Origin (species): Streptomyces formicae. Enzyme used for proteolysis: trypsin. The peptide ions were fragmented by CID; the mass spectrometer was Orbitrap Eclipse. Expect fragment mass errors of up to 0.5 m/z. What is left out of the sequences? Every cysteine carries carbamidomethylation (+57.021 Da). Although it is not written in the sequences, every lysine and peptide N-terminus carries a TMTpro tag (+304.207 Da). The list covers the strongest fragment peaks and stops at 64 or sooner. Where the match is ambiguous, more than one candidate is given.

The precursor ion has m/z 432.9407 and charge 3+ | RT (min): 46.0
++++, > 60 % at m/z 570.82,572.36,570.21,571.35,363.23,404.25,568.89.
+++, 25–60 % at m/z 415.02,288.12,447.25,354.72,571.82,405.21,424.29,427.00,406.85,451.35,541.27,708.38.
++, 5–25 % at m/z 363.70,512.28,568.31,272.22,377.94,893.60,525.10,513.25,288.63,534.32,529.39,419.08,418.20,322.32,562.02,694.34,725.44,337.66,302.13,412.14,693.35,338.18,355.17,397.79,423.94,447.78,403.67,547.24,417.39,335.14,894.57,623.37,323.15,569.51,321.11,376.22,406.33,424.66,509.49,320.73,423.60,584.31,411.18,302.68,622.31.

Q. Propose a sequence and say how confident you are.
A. VPAPVTRPR (fairly high, 95%)

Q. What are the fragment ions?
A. b(3) = 572.36, y(6)²⁺ = 363.23, b(1) = 404.25, y(8)²⁺ = 447.25, prec-H2O³⁺ = 427.00, y(2) = 272.22, y(8) = 893.60, y(4) = 529.39, b(8)²⁺ = 562.02, y(6) = 725.44, b(4)²⁺ = 335.14, y(8) M+1 = 894.57

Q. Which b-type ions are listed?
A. b1, b3, b4 and b8.

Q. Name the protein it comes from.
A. L-aspartate oxidase (KY5_4478, A0A291QDB0), residues 426 to 434.